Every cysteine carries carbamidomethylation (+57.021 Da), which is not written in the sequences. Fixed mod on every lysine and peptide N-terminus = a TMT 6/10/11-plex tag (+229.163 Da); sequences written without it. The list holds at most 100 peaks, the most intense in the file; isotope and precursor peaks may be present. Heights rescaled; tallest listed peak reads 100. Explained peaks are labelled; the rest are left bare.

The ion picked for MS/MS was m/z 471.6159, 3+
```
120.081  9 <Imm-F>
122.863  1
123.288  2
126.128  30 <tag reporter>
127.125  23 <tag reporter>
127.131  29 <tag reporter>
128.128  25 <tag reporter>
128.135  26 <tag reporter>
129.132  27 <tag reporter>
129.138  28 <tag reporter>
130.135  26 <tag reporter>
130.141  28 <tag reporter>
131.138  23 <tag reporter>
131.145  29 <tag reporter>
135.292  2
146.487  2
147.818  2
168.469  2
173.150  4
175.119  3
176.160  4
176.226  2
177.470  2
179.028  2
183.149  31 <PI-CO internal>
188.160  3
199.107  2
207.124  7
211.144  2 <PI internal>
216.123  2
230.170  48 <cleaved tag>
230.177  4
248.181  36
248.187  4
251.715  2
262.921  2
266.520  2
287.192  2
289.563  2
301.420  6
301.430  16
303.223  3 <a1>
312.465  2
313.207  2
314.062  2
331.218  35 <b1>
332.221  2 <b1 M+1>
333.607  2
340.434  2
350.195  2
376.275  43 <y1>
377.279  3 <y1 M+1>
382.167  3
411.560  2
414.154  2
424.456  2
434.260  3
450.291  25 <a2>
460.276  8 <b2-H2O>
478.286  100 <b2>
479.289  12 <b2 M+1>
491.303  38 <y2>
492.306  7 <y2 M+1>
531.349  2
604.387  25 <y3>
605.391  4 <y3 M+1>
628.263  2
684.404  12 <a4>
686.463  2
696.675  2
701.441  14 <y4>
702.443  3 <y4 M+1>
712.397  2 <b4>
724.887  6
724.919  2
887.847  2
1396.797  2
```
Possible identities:
  TFPHPIDK	confident
Modifications: only the fixed ones | Chemical formula: C61[13C]8H107N13[15N]2O16 | Calculated mass: 1411.8229 Da | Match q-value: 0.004 | Source protein: Son of sevenless homolog 2 (Sos2, Q02384) | Protein's organism: Mus musculus | Measured neutral mass: 1411.826 Da | Stretches of unproven order: P3-H4

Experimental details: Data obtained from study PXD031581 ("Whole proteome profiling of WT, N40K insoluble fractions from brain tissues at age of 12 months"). The biological source of the sample is Mus musculus. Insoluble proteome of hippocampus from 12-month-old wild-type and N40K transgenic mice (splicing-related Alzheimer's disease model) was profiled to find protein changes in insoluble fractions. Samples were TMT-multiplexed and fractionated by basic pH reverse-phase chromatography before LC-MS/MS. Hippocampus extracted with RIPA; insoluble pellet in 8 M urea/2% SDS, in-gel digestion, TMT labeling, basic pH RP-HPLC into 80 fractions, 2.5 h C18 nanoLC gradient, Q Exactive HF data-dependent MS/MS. Recorded for this sample: run type: fraction series; material: hippocampus; time: 12 months of age; extract: RIPA-insoluble fraction (8 M urea, 2% SDS); tmt mix: wild type and N40K transgenic; fraction: 15. Proteolytic enzyme: trypsin. Which instrument and fragmentation? Q Exactive HF and HCD.